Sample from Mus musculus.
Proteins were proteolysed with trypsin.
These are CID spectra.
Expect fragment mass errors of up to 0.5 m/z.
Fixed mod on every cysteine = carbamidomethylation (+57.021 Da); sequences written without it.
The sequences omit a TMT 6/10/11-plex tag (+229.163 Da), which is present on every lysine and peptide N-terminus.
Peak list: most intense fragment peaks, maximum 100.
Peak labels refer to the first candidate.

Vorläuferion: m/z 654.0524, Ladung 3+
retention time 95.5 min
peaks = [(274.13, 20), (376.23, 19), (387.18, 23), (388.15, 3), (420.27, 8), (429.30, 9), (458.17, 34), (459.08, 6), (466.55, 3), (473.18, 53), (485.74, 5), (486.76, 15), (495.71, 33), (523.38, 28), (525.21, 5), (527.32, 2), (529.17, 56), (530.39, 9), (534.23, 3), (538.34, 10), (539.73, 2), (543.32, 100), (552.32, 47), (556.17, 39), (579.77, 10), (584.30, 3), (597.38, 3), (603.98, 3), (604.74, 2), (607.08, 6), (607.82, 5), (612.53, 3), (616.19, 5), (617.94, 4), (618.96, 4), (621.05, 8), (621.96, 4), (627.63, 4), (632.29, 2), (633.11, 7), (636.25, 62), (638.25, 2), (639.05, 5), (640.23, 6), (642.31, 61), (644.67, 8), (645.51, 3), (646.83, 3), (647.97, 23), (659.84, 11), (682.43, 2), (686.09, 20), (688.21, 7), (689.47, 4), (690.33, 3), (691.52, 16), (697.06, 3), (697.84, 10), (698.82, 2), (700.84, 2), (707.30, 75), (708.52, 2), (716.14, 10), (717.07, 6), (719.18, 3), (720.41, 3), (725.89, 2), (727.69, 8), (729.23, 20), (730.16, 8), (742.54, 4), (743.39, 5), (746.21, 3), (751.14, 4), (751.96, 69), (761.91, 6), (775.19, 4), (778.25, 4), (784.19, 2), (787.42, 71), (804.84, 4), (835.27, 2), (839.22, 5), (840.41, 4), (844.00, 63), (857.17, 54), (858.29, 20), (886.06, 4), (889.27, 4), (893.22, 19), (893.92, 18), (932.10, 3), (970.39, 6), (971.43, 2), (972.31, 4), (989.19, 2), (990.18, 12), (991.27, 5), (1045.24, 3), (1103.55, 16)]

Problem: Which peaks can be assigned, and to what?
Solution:
274.13	y2 +VR
387.18	y3 +I
458.17	y4 +A
529.17	y5 +A
642.31	y6 +L
729.23	y7 +S
429.30	y8^2 +Q
485.74	y9^2 +I
525.21	b3 +PVV
495.71	b7^2
1103.55	b8 +I
552.32	b8^2
659.84	b10^2 +QS
716.14	b11^2 +L
751.96	b12^2 +A
787.42	b13^2 +A
844.00	b14^2 +I
893.22	b15^2 +V
543.32	b8-H2O^2
707.30	b11-H2O^2
647.97	p-H2O^3
388.15	y3+i
459.08	y4+i
730.16	y7+i

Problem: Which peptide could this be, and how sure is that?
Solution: PVVYSNTIQSLAAIVR
Match confidence: 99%

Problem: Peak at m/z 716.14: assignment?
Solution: The ion b11^2 accounts for m/z 716.14: the first 11 residues (PVVYSNTIQSL), charge 2+.

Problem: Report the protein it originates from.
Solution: Guanine nucleotide-binding protein G(o) subunit alpha (Gnao1, P18872), residues 71 to 86.

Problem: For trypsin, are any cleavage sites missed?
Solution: It has none.